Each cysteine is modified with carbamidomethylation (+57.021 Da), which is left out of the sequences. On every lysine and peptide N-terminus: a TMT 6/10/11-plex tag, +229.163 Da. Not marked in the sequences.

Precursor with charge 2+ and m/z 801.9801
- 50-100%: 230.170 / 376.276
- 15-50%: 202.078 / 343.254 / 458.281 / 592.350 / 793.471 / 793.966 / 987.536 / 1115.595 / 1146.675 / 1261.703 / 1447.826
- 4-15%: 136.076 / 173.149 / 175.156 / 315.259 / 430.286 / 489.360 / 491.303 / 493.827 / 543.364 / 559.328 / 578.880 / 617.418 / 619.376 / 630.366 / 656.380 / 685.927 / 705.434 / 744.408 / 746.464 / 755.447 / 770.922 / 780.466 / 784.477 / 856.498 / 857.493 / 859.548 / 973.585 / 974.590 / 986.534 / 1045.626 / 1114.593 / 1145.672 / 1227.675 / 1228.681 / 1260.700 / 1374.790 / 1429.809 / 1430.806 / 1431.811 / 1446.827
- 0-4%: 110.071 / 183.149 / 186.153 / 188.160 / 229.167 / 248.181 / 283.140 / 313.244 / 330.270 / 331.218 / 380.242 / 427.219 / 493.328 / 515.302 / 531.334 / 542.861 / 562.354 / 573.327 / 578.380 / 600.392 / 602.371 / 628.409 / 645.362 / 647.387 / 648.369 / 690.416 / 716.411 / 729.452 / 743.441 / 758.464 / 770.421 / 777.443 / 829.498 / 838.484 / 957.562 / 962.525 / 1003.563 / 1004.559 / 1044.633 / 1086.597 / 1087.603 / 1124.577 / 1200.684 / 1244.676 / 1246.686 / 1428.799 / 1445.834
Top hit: IDTANLEQIK (0.99)
Modifications: only the fixed ones
Elemental formula: C65[13C]8H125N15[15N]2O22
Calculated mass: 1601.9394 Da
Error: +3.9 ppm
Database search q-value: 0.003
Precursor neutral mass: 1601.946 Da
Specificity: one end was not made by the enzyme
Order not fixed by the main ion series: none
Assigned peaks: 376.276 y1 | 230.170 cleaved tag | 458.281 b2 | 793.966 p-NH3 2+ isotope | 987.536 b7 isotope | 343.254 b1 | 793.471 p-NH3 2+ | 617.418 y3 | 744.408 b5 | 489.360 y2 | 986.534 b7 | 315.259 a1 | 559.328 b3 | 857.493 b6 | 630.366 b4 | 1114.593 b8 | 746.464 y4 | 1145.672 y8 | 1260.700 y9 | 973.585 y6 | 430.286 a2 | 859.548 y5 | 1227.675 b9 | 600.392 y3-NH3 | 1044.633 y7 | 531.334 a3 | 716.411 a5 | 829.498 a6 | 602.371 a4 | 1086.597 a8

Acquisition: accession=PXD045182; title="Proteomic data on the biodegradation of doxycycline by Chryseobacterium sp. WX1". The sample under study is from Chryseobacterium sp. P567. Sample details: strain: WX1; material: cells; time: 24 h; medium: doxycycline degradation medium. Digestion of the proteins employed trypsin. The fragmentation method was HCD, and the measurements were made on Orbitrap Exploris 480.